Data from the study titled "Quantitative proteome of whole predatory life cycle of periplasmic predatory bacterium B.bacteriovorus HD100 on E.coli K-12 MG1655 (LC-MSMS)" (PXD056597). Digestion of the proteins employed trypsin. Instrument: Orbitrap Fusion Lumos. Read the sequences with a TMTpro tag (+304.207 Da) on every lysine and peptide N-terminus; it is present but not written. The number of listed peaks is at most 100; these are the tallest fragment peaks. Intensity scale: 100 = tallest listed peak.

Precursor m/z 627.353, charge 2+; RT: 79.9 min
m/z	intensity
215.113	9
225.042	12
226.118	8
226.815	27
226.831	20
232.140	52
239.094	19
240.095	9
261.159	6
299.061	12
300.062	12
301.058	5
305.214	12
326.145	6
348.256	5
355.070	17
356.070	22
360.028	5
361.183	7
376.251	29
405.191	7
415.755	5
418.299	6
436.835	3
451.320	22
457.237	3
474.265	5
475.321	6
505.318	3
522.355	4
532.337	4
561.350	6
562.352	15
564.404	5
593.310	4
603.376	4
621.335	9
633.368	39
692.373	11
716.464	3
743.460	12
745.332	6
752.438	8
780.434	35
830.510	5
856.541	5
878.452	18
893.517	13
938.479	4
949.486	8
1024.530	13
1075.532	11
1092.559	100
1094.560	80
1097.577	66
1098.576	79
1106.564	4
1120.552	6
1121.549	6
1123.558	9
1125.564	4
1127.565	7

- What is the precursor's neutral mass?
  It comes to 1252.691 Da, via (m/z − 1.00728) × 2.

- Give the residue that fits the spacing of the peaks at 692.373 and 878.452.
  The spacing of 186.079 matches tryptophan (W), whose residue mass is 186.079.

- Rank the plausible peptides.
  AWAFLEGR
How sure: 0.99
Runners-up: nothing close

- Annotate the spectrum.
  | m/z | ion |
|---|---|
| 232.140 | y2 +GR |
| 361.183 | y3 +E |
| 474.265 | y4 +L |
| 621.335 | y5 +F |
| 692.373 | y6 +A |
| 878.452 | y7 +W |
| 376.251 | b1 +A |
| 633.368 | b3 +WA |
| 780.434 | b4 +F |
| 893.517 | b5 +L |
| 215.113 | y2-NH3 |
| 457.237 | y4-NH3 |
| 348.256 | a1 |
| 752.438 | a4 |
| 405.191 | internal WAF |
| 305.214 | whole tag |

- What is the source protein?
  Methanol dehydrogenase regulatory protein (moxR, Q6MGN9), residues 277 to 284.

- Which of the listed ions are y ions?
  y2, y3, y4, y5, y6 and y7.

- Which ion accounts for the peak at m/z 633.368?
  The annotation at m/z 633.368 is b3, which stands for the first 3 residues (AWA), charge 1+.